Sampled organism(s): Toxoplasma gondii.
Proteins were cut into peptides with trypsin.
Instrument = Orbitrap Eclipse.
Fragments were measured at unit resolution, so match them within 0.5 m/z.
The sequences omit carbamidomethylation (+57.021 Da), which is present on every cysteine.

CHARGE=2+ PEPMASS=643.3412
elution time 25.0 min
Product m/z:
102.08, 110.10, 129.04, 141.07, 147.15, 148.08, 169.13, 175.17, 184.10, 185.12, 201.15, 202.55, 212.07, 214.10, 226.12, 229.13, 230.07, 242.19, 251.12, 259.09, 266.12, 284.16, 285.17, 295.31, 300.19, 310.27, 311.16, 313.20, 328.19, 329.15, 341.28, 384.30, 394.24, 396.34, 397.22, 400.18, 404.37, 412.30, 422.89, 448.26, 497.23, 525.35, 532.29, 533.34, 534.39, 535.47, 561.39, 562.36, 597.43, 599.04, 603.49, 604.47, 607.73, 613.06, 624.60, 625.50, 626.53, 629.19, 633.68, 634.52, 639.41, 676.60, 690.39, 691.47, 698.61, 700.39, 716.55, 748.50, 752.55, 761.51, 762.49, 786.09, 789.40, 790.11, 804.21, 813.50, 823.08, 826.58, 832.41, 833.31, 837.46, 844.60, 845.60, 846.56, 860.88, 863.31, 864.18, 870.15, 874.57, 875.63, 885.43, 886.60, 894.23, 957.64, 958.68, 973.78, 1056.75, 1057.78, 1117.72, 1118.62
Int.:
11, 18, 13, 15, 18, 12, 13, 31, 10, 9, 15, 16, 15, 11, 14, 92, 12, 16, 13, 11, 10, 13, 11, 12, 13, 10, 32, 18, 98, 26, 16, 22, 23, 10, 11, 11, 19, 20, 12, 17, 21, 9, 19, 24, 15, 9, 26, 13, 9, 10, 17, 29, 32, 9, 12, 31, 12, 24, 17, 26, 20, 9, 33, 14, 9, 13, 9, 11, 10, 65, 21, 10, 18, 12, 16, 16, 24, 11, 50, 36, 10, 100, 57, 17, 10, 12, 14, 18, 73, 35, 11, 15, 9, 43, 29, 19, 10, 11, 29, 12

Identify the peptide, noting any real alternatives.
APGSVIASAGAGAEK - 0.99

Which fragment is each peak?
a2 141.07 | y1 147.15 | b2 169.13 | b3 226.12 | b4-H2O 295.31 | b4 313.20 | a5 384.30 | b5-H2O 394.24 | y4 404.37 | b5 412.30 | b6 525.35 | y6 532.29 | y7 603.49 | y14^2+ 607.73 | p-H2O^2+ 634.52 | y8 690.39 | y8 isotope 691.47 | y9 761.51 | y9 isotope 762.49 | y10 874.57 | y10 isotope 875.63 | y11 973.78 | y13 1117.72 | y13 isotope 1118.62

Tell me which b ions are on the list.
b2, b3, b4, b5 and b6.

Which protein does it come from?
Adaptor complexes medium subunit family protein (TGME49_230920, A0A125YFX8), residues 171 to 185.